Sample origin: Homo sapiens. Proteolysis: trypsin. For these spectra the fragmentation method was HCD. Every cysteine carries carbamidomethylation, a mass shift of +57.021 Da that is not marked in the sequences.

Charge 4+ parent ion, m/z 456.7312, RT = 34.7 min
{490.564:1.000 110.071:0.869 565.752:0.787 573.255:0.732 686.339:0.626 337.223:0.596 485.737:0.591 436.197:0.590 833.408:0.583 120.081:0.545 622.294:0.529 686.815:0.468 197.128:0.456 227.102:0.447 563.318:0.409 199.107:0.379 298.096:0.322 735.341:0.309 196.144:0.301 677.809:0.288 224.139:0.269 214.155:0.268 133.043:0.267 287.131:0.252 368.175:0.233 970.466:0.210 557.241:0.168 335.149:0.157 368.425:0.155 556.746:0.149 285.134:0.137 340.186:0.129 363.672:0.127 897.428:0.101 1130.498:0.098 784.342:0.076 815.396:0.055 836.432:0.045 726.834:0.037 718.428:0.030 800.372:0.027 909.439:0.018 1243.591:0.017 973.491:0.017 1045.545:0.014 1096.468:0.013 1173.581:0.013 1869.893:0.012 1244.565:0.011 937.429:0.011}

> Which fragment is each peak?
y2 = 335.149, y3 = 436.197, y4 = 573.255, y4 2+ = 287.131, y5 = 686.339, y6 = 833.408, y7 = 970.466, y7 2+ = 485.737, y8 = 1130.498, y8 2+ = 565.752, y9 = 1243.591, y9 2+ = 622.294, y10 2+ = 686.815, y11 2+ = 735.341, y11 3+ = 490.564, y11 4+ = 368.175, y6-H2O = 815.396, y8-H2O 2+ = 556.746, y8-NH3 2+ = 557.241, y10-H2O 2+ = 677.809, y11-NH3 2+ = 726.834, b2-H2O = 224.139, b3-H2O = 337.223, b5-H2O = 563.318, b7-H2O = 836.432, b8-H2O = 973.491, a2 = 214.155, int. PE-CO = 199.107, int. PE = 227.102, int. HF = 285.134, int. CH = 298.096, int. LPE = 340.186, int. PEICHF = 784.342, immonium H = 110.071, immonium F = 120.081, immonium C(cam) = 133.043, y11 4+ M+1 = 368.425

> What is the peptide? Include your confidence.
QLLPEICHFLHTCR - confident, 99%